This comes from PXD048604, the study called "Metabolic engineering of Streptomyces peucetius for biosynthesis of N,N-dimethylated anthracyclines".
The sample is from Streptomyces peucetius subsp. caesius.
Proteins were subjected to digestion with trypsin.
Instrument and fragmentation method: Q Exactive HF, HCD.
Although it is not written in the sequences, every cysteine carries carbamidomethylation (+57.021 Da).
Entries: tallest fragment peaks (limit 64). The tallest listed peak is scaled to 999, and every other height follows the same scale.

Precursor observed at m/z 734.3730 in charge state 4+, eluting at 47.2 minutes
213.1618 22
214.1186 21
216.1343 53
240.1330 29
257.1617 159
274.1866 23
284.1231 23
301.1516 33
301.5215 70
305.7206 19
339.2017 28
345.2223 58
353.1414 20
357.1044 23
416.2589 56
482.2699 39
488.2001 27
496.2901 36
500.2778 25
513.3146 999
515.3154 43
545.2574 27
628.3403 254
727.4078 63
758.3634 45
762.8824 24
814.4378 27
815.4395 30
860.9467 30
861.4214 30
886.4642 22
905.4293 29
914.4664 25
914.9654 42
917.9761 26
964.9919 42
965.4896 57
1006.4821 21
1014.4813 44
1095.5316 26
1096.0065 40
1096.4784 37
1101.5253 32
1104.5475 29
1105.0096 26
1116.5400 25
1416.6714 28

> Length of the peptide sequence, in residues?
Length: 29 residues.

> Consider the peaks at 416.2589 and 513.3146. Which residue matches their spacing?
The gap is 97.0557, which matches proline (P), residue mass 97.0528.

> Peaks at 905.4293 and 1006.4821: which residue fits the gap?
It works out to 101.0528, which fits threonine (T) (residue mass 101.0477).

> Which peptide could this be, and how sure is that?
AAASKAEEFTTGGFRPVIGDDSVDPAAVR, high

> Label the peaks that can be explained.
y5 at 513.3146 | y6 at 628.3403 | y5 2+ at 257.1617 | y7 at 727.4078 | y3 at 345.2223 | y19 2+ M+1 at 965.4896 | y4 at 416.2589 | internal-SK at 216.1343 | b8 at 758.3634 | y19 2+ at 964.9919 | y18 2+ M+1 at 914.9654 | b22-NH3 2+ at 1096.0065 | b6-H2O at 482.2699 | y5-NH3 at 496.2901 | b4 at 301.1516 | y11 at 1101.5253 | b17 2+ at 860.9467 | b22 2+ at 1104.5475 | internal-PAA at 240.1330 | b9 at 905.4293 | internal-PAAV at 339.2017 | b11-H2O 2+ at 545.2574 | y8 at 814.4378 | b22-H2O 2+ at 1095.5316 | y18 2+ at 914.4664 | b6 at 500.2778 | b15 2+ at 762.8824 | internal-DPA at 284.1231 | y2 at 274.1866 | b3 at 214.1186 | b10 at 1006.4821

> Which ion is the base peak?
The peak at m/z 513.3146 belongs to y5, i.e. the last 5 residues (PAAVR), charge 1+.